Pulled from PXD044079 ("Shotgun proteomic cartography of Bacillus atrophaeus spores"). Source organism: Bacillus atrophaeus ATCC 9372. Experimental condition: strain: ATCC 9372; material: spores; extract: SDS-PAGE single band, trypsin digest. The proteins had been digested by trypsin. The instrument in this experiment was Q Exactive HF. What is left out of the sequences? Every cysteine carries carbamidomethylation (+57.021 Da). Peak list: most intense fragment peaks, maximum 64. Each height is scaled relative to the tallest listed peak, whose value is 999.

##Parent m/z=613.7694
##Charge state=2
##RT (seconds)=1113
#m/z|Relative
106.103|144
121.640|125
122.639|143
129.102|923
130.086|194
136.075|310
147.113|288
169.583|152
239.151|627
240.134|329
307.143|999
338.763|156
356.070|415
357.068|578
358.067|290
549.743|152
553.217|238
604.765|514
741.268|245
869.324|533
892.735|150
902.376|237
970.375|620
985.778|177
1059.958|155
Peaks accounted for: 307.143 is y2, 129.102 is y1-H2O, 239.151 is b2-H2O, 970.375 is y9, 869.324 is y8, 604.765 is precursor-H2O(2+), 240.134 is b2-NH3, 147.113 is y1, 741.268 is y6, 553.217 is y4, 902.376 is b9-H2O, 130.086 is y1-NH3, 549.743 is y10(2+)
Interpretation: QKTGAGMMDCK (prob. 0.99)
PTMs: only the fixed ones; Chemical formula: C47H83N15O17S3; Mass error: -0.9 ppm; Matched intensity: 68%; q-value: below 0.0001; Organism: Bacillus atrophaeus